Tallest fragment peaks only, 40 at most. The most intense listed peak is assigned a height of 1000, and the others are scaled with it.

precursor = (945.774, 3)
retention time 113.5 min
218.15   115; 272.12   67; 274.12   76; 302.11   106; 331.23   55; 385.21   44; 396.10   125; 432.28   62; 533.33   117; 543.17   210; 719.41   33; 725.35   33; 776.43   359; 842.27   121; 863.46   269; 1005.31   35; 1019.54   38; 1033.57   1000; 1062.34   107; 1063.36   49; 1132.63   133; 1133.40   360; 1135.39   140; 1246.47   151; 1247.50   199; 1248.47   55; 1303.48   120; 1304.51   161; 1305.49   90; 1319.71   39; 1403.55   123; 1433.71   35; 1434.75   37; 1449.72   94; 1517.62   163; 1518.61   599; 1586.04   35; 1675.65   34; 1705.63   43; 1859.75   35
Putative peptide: C(+39.99)DHFPSDYGALGVDWVGLSGWTTLAK
ID confidence: 0.70
Annotation: 218.15: y_2 | 272.12: int. GVD | 274.12: int. DW-CO | 302.11: int. DW | 331.23: y_3 | 385.21: int. LGVD | 396.10: b_3 | 432.28: y_4 | 533.33: y_5 | 543.17: b_4 | 719.41: y_6 | 776.43: y_7 | 842.27: b_7 | 863.46: y_8 | 1033.57: y_10 | 1062.34: b_9 | 1132.63: y_11 | 1133.40: b_10 | 1246.47: b_11 | 1303.48: b_12 | 1433.71: y_13 | 1859.75: b_17

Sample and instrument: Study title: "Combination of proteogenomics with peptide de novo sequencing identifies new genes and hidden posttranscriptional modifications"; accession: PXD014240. Species: Sordaria macrospora. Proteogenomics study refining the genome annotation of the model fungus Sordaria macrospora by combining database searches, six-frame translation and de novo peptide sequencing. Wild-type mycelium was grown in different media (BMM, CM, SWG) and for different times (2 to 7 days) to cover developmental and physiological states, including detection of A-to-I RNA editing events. Sample conditions: strain: R19027 (wild type); genotype: wild type; genome: PRJNA391581; material: mycelium; time: 7 days; medium: BMM liquid medium; method: trypsin digestion, pH 8. Digested with trypsin.